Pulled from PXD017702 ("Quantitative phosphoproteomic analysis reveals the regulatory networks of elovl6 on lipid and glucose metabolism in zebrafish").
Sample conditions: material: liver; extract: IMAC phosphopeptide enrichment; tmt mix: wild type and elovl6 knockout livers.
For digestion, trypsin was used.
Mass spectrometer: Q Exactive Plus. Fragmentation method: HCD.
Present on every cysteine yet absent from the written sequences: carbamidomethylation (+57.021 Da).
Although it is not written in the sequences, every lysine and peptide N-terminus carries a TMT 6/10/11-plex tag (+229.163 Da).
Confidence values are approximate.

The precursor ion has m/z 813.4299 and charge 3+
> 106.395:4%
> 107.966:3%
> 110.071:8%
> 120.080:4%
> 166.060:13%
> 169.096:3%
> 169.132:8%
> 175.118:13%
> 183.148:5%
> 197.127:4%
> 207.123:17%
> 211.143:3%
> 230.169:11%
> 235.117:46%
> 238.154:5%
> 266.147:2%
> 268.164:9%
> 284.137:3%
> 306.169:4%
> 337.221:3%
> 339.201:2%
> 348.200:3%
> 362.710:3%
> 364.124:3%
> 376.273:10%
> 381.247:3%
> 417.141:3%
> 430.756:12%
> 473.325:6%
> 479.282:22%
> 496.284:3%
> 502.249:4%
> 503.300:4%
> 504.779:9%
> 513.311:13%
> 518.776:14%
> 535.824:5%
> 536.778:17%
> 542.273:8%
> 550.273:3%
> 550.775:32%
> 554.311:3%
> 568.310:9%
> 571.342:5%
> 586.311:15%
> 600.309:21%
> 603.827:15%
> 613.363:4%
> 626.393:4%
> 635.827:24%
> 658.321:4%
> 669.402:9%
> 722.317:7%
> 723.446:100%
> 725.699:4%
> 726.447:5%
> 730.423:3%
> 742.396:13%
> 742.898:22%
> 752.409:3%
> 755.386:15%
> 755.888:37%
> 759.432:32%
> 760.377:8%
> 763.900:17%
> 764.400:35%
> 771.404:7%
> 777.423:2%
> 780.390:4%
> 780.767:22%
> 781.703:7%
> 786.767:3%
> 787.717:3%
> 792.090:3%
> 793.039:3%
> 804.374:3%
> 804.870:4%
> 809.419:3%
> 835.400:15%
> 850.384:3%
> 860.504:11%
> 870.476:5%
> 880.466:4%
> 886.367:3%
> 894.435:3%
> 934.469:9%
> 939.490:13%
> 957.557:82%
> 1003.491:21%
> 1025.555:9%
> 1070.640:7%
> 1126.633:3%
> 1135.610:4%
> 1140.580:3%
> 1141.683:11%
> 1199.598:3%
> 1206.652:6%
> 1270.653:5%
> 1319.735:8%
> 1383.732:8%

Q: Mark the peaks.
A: 110.071 imm(H), 175.118 y1, 230.169 intact tag, 268.164 internal PVA, 339.201 internal PIQ, 348.200 internal LPH, 364.124 internal VS[Phospho]P, 381.247 internal PVAL, 430.756 y7 2+, 479.282 y8 2+, 496.284 y4-NH3, 513.311 y4, 535.824 y9 2+, 571.342 y10 2+, 626.393 y5, 658.321 b4-CH4SO, 669.402 y12 2+, 722.317 b4, 723.446 y6, 771.404 b5-CH4SO, 780.767 precursor-H3PO4 3+, 792.090 precursor-CH4SO 3+, 809.419 b13-H3PO4 2+, 835.400 b5, 860.504 y7, 870.476 b6-CH4SO, 934.469 b6, 957.557 y8, 1003.491 b7-H3PO4, 1070.640 y9, 1141.683 y10, 1270.653 b10-H3PO4, 1383.732 b11-H3PO4

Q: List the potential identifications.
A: M[Oxidation]EESLVS[Phospho]PVALPHPLPIQR (0.99)